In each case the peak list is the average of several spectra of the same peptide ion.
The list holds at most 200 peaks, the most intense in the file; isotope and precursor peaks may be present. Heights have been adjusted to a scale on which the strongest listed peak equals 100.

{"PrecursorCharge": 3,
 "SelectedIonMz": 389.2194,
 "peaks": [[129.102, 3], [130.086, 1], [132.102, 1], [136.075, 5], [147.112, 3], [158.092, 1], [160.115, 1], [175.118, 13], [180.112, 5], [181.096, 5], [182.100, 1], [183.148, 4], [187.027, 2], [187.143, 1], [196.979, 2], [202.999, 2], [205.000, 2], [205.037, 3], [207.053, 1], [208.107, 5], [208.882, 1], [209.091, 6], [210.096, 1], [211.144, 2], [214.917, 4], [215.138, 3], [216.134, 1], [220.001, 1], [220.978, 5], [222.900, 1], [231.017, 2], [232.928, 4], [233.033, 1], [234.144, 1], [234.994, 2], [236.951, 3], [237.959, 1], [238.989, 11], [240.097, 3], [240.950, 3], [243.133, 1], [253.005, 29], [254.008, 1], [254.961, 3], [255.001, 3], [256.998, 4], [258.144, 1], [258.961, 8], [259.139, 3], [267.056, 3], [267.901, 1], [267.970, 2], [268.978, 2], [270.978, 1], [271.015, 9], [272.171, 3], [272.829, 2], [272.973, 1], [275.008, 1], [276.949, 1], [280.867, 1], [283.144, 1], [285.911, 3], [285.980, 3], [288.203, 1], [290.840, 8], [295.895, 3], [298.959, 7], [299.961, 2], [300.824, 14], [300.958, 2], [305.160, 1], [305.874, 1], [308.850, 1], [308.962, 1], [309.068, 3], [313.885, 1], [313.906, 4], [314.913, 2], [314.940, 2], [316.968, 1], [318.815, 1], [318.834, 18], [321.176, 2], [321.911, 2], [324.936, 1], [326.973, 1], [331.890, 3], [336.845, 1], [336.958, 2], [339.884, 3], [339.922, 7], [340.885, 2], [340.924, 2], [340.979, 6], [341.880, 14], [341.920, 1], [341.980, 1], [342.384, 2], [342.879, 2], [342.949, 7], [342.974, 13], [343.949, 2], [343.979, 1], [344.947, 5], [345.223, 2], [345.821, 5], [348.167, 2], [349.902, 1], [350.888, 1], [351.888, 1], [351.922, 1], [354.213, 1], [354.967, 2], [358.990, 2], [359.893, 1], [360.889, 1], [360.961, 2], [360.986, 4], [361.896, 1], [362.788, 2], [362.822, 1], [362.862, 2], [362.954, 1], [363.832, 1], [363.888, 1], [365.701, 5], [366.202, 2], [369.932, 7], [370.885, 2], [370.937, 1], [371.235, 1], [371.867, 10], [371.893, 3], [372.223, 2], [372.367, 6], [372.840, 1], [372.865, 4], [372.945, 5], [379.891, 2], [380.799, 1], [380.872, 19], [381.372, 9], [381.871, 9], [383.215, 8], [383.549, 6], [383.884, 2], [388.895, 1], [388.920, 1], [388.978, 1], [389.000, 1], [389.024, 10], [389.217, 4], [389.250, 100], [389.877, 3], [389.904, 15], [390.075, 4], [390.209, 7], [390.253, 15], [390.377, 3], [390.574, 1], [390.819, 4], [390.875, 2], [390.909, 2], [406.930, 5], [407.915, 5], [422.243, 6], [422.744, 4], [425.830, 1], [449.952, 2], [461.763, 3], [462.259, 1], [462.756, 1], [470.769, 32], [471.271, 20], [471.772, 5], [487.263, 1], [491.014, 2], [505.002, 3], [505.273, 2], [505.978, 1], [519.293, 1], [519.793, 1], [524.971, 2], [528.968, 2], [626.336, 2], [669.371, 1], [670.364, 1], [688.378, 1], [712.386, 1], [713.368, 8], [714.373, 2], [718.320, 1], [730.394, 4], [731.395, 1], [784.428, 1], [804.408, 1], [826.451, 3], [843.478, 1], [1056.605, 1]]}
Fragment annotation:
y(1) 175.118
y(2) 272.171
y(6) 730.394
y(6)++ 365.701
y(7) 843.478
y(7)++ 422.243
y(8)++ 470.769
y(9)++ 519.293
y(1)-NH3 158.092
y(5)-NH3 626.336
y(6)-H2O 712.386
y(6)-NH3 713.368
y(7)-NH3 826.451
y(8)-H2O++ 461.763
y(8)-NH3++ 462.259
b(2)-H2O 208.107
b(2)-NH3 209.091
b(3)-H2O 305.160
b(5)-H2O 505.273
b(9)-H2O++ 487.263
precursor-H2O+++ 383.215
precursor+++ 389.217
int PLSSQR 669.371
b(2)-NH3 iso1 210.096
y(6)++ iso1 366.202
precursor-H2O+++ iso1 383.549
precursor-H2O+++ iso2 383.884
y(7)++ iso1 422.744
y(8)-NH3++ iso1 462.756
y(8)++ iso1 471.271
y(8)++ iso2 471.772
y(9)++ iso1 519.793
int PLSSQR iso1 670.364
y(6)-NH3 iso1 714.373
y(6) iso1 731.395
Proposed peptides:
- QPPLSSQRPR, probability 99%
Elemental formula: C49H84N18O15
Backbone bonds with an ion: 6 of 9
Protein: Cytosolic endo-beta-N-acetylglucosaminidase (ENGASE, Q8NFI3)
Location: 115-124
Residues the ladder does not order: S5-R8

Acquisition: The sample was prepared from Homo sapiens. Fragmentation = HCD.